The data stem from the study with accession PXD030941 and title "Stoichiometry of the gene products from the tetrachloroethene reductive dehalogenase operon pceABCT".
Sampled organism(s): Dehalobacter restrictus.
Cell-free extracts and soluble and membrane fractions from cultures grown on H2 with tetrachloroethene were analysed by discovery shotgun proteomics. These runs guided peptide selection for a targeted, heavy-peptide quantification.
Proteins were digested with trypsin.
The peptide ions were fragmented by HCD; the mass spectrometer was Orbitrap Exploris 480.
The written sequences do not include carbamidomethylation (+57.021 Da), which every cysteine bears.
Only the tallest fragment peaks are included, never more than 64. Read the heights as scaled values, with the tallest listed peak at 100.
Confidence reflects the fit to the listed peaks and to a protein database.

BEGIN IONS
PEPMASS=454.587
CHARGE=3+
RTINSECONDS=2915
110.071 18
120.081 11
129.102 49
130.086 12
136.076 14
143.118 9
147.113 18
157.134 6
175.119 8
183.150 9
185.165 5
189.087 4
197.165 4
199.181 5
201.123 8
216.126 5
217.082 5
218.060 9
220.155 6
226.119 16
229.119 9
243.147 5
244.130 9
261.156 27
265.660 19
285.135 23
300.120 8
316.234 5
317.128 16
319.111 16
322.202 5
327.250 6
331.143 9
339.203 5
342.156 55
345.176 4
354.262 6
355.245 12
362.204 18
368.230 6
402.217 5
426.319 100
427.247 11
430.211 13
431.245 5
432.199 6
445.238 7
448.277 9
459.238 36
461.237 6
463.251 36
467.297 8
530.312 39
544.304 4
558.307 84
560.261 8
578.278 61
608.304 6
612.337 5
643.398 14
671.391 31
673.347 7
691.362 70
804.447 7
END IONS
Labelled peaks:
y(1)-18	129.102
y(1)-17	130.086
y(1)	147.113
int. DT-28	189.087
int. ID-28	201.123
int. DT	217.082
int. GC	218.060
int. ID	229.119
y(2)-18	243.147
y(2)-17	244.130
y(2)	261.156
int. GCV	317.128
int. IGC	331.143
y(3)-17	345.176
y(3)	362.204
int. IGCV	430.211
a(4)	431.245
y(4)-18	445.238
b(4)	459.238
y(4)	463.251
a(5)	530.312
b(5)	558.307
y(5)	578.278
a(6)	643.398
b(6)	671.391
y(6)-18	673.347
y(6)	691.362
y(7)	804.447
Plausible peptides:
1. KIGCVIIDTTNK (99%)
PTMs: only the fixed ones
Elemental formula: C58H104N16O19S
Calculated monoisotopic mass: 1360.7384 Da
Cleavages seen: 8 of 11
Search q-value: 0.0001
Order not fixed by the main ion series: K1-C4